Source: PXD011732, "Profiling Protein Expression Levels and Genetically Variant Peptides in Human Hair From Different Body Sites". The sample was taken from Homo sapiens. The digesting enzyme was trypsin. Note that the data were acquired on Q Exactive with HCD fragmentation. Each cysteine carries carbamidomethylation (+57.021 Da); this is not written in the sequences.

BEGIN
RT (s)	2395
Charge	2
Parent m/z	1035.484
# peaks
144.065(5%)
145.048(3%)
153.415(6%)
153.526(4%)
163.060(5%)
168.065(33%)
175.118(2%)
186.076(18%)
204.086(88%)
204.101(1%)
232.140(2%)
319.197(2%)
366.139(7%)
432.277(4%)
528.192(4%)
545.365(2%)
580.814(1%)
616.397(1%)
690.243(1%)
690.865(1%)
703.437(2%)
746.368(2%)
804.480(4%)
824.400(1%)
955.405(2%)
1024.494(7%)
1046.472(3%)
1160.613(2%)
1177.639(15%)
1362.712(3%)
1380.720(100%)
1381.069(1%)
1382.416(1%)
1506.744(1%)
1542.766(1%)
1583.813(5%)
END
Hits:
  STN[Glycan:HexNAc2Hex3]ATSAILTAK [probable]
Modified residues: an N-glycan of composition HexNAc2Hex3 on N3; Calculated monoisotopic mass: 2068.9522 Da; Source protein: Desmoglein-4 (DSG4, Q86SJ6); Measured neutral mass: 2068.953 Da
Peaks accounted for: y(3) at 319.197; y(4) at 432.277; y(5) at 545.365; y(6) at 616.397; y(7) at 703.437; y(8) at 804.480; b(8) at 746.368; HexNAc fragment oxonium at 144.065; HexNAc-2H2O oxonium at 168.065; HexNAc-H2O oxonium at 186.076; HexNAc oxonium at 204.086; HexHexNAc oxonium at 366.139; Hex2HexNAc oxonium at 528.192; Y1²⁺ at 690.865; Y0 at 1177.639; Y1 at 1380.720; Y2 at 1583.813